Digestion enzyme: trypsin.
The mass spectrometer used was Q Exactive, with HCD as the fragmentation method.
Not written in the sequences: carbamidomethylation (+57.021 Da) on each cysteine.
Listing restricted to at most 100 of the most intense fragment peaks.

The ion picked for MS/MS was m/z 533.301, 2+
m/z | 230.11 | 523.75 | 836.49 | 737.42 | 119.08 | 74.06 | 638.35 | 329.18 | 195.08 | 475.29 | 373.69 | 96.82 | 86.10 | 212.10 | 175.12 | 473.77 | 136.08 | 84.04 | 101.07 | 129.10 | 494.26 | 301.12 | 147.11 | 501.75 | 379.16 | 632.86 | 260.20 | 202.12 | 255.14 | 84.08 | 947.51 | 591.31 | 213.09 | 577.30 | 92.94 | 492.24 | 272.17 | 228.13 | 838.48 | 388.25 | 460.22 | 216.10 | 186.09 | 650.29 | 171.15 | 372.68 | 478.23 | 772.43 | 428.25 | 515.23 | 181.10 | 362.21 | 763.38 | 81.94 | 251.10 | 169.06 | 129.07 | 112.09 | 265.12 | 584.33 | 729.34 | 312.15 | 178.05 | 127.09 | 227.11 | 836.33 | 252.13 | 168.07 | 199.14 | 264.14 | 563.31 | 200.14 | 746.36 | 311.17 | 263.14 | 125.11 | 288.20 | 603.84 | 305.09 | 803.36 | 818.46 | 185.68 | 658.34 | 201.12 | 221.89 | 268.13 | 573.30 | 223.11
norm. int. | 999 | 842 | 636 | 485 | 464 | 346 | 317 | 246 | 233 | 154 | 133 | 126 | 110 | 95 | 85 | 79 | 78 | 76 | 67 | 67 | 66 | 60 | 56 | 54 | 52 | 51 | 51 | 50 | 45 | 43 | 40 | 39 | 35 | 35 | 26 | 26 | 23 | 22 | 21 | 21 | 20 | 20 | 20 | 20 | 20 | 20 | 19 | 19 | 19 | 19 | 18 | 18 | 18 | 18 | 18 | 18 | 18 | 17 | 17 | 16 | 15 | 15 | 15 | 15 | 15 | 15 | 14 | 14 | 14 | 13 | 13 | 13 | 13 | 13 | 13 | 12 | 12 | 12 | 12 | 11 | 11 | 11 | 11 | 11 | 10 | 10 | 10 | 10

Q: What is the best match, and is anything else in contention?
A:
* TQVVYSQIK [firm]

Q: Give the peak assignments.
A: 147.11 -> y1 | 260.20 -> y2 | 388.25 -> y3 | 475.29 -> y4 | 638.35 -> y5 | 737.42 -> y6 | 836.49 -> y7 | 230.11 -> b2 | 329.18 -> b3 | 428.25 -> b4 | 591.31 -> b5 | 129.10 -> y1-H2O | 947.51 -> y8-NH3 | 473.77 -> y8-H2O^2 | 212.10 -> b2-H2O | 213.09 -> b2-NH3 | 311.17 -> b3-H2O | 312.15 -> b3-NH3 | 573.30 -> b5-H2O | 74.06 -> a1 | 202.12 -> a2 | 563.31 -> a5 | 171.15 -> VV-CO internal | 199.14 -> VV internal | 200.14 -> QV-CO internal | 216.10 -> SQ internal | 223.11 -> YS-CO internal | 228.13 -> QV internal | 251.10 -> YS internal | 263.14 -> VY internal | 362.21 -> VVY internal | 379.16 -> YSQ internal | 478.23 -> VYSQ internal | 84.04 -> imm Q-NH3 | 84.08 -> imm K-NH3 | 86.10 -> imm L/I | 101.07 -> imm Q | 136.08 -> imm Y

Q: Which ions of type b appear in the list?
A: b2, b3, b4 and b5.

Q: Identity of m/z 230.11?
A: At m/z 230.11 the ion is b2, which denotes the first 2 residues (TQ), charge 1+.

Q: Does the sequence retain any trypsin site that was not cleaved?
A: No missed cleavages.

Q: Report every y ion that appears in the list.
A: y1, y2, y3, y4, y5, y6 and y7.